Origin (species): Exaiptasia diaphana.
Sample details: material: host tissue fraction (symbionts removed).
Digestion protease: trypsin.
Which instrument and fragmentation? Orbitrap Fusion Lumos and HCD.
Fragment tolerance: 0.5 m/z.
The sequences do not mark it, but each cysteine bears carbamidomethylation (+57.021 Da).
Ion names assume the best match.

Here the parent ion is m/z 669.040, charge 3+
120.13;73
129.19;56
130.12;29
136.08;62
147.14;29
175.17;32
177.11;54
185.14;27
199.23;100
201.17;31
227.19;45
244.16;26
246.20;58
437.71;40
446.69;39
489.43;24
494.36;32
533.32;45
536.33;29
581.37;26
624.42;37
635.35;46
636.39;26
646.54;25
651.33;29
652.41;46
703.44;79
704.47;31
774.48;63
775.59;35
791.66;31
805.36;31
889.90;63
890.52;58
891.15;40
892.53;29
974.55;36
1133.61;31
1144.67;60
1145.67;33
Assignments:
175.17  y_1 +R
246.20  y_2 +A
533.32  y_5 +TAD
646.54  y_6 +L
703.44  y_7 +G
774.48  y_8 +A
974.55  y_10 +SI
1144.67  y_12 +GI
889.90  y_18++
227.19  b_2 +IL
199.23  a_2
704.47  y_7 isotope
775.59  y_8 isotope
1145.67  y_12 isotope
Possible peptides:
- ILPVDSHVGISIAGLTADAR (prob. 0.99)
Modified residues: none | Molecular formula: C88H149N25O28 | Share of listed intensity explained: 42% | Order not shown by the fragments: P3-V8, G9-I10, S11-I12, T16-D18